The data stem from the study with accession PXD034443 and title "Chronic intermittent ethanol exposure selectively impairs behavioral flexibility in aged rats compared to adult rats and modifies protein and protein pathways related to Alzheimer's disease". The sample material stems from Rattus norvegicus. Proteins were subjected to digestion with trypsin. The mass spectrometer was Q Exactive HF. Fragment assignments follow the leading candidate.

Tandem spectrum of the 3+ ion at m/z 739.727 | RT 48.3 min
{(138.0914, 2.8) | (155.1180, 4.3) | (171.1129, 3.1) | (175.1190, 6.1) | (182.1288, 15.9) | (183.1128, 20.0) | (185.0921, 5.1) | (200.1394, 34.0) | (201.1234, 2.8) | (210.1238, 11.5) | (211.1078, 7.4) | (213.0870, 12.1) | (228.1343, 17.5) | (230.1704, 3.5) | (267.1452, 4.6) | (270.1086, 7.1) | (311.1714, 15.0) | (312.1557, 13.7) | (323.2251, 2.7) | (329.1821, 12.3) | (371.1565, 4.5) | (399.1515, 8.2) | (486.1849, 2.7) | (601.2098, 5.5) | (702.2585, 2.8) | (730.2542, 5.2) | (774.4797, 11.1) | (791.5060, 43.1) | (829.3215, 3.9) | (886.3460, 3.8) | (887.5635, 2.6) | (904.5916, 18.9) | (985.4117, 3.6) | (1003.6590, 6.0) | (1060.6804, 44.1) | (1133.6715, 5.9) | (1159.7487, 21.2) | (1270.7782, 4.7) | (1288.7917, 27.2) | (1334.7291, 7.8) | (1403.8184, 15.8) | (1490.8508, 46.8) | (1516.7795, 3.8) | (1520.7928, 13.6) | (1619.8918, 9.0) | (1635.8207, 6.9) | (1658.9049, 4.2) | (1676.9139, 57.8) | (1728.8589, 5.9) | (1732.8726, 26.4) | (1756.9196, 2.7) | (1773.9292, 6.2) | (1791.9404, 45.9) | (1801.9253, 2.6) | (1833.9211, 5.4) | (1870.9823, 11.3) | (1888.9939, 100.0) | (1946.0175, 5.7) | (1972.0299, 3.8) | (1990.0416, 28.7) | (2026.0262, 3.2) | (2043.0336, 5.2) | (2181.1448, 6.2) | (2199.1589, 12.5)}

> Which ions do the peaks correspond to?
- y1, 175.12
- y4, 791.51
- y5, 904.59
- y6, 1003.66
- y7, 1060.68
- y8, 1159.75
- y9, 1288.79
- y10, 1403.82
- y11, 1490.85
- y12, 1619.89
- y13, 1676.91
- y14, 1791.94
- y15, 1888.99
- y16, 1990.04
- b2, 228.13
- b3, 329.18
- y4-NH3, 774.48
- y5-NH3, 887.56
- y9-H2O, 1270.78
- y13-H2O, 1658.90
- y14-H2O, 1773.93
- y15-H2O, 1870.98
- y16-H2O, 1972.03
- b2-H2O, 210.12
- b2-NH3, 211.11
- b3-H2O, 311.17
- b3-NH3, 312.16
- b17-NH3, 2026.03
- a2, 200.14
- internal VT-H2O, 183.11
- internal PS, 185.09
- internal VT, 201.12
- internal PD, 213.09
- internal PDG, 270.11
- internal TPDG, 371.16
- internal PDGE, 399.15
- internal PDGES, 486.18
- internal PDGESD, 601.21

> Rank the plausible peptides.
QVTPDGESDEVGVIPSK[+304.2071]R - 0.99